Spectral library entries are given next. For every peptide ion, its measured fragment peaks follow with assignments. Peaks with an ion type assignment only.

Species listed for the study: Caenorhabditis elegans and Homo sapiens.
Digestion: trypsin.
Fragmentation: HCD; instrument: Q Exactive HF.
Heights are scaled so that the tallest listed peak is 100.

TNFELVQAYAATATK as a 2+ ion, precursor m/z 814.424
120.081	88	F immonium
129.102	94	y1-H2O+
130.087	27	y1-NH3+
136.076	100	Y immonium
147.113	55	y1+
216.098	72	b2+
363.166	26	b3+
420.246	19	y4+
491.285	14	y5+
562.321	12	y6+
796.421	27	y8+
924.480	30	y9+
Estimated confidence: almost certain, 99%

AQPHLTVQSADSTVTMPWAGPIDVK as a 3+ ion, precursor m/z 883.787
183.076	9	b2-NH3+
200.103	21	b2+
201.124	9	internal-TV
226.119	9	internal-QP
235.119	13	internal-PH
246.181	17	y2+
256.146	9	internal-PW-CO
268.165	13	internal-GPI
274.103	11	internal-SAD
284.139	12	internal-PW
326.171	9	internal-PID
348.203	7	internal-PHL
361.207	11	y3+
383.192	10	internal-GPID
402.162	6	internal-QSAD
412.198	6	internal-PWAG
491.770	18	y9++
547.300	10	b5+
548.317	6	internal-PHLTV
571.347	17	y5+
574.788	15	b11++
609.301	6	b12-H2O++
622.336	6	internal-PWAGPI
628.369	38	y6+
648.344	9	b6+
659.824	8	b13-H2O++
676.377	11	internal-PHLTVQ
699.405	34	y7+
729.406	10	b7-H2O+
747.413	12	b7+
875.475	19	b8+
885.487	13	y8+
982.537	100	y9+
1033.541	7	b10+
1113.572	14	y10+
1148.570	14	b11+
1214.625	26	y11+
1318.635	7	b13-H2O+
Estimated confidence: almost certain, 99%

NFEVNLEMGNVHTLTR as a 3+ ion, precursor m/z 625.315
175.119	30	y1+
186.123	12	y3-H2O++
187.144	17	internal-TL-CO
200.140	30	internal-NL-CO
201.124	22	internal-EV-CO
211.108	13	internal-EV-H2O
214.119	30	internal-VN
215.139	16	internal-TL
228.135	27	internal-NL
229.117	11	internal-EV
234.124	100	a2+
243.134	12	internal-LE
245.093	22	b2-NH3+
249.123	9	internal-FE-CO
262.119	53	b2+
276.166	10	y2+
277.119	10	internal-FE
314.183	10	y5++
325.151	19	internal-EVN-H2O
327.203	8	internal-VNL
343.162	14	internal-EVN
357.176	16	internal-NLE
374.134	10	b3-NH3+
389.252	13	y3+
391.161	42	b3+
449.247	8	y8++
490.300	26	y4+
514.768	15	y9++
570.289	10	y10-H2O++
570.783	8	y10-NH3++
579.293	10	y10++
627.360	37	y5+
635.835	10	y11++
726.426	9	y6+
840.464	9	y7+
880.462	19	y8-NH3+
897.491	44	y8+
1028.531	50	y9+
1157.576	40	y10+
1270.650	8	y11+
Estimated confidence: almost certain, 99%